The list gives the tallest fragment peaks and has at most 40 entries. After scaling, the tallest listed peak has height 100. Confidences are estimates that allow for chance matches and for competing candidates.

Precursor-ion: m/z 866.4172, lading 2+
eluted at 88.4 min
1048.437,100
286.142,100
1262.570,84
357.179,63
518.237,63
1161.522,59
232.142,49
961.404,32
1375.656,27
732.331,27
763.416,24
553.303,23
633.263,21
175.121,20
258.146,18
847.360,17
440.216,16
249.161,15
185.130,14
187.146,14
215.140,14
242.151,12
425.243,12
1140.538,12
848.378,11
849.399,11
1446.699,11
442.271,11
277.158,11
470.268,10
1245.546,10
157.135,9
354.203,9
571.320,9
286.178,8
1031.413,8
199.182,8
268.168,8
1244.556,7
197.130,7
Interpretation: DGLALTLRDDSNNDGR
P(correct): 0.90
Theoretical neutral mass: 1730.8184 Da | Precursor error: +0.9 ppm | Cleavages seen: 7 of 15 | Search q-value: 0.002 | Protein's organism: Bombyx mori | Order taken from the database: D1-L3, R8-D14
Peak identities: y9 (1048.437), b3 (286.142), y11 (1262.570), b4 (357.179), y10 (1161.522), y2 (232.142), y12 (1375.656), b6-H2O (553.303), y1 (175.121), a3 (258.146), internal-LA (185.130), internal-LT-CO (187.146), internal-LT (215.140), internal-GLA (242.151), b11-NH3 (1140.538), y13 (1446.699), a5 (442.271), b5 (470.268), y11-NH3 (1245.546), internal-LA-CO (157.135), b6 (571.320), internal-ALT (286.178), y9-NH3 (1031.413), internal-ALT-H2O (268.168), y11-H2O (1244.556), internal-LT-H2O (197.130)

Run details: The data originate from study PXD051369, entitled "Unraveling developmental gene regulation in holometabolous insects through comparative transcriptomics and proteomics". Origin (species): Bombyx mori. Experimental condition: material: whole animal; time: egg, freshly laid (white); stage: egg. Digest: trypsin. Instrument: Orbitrap Exploris 480; fragmentation: HCD.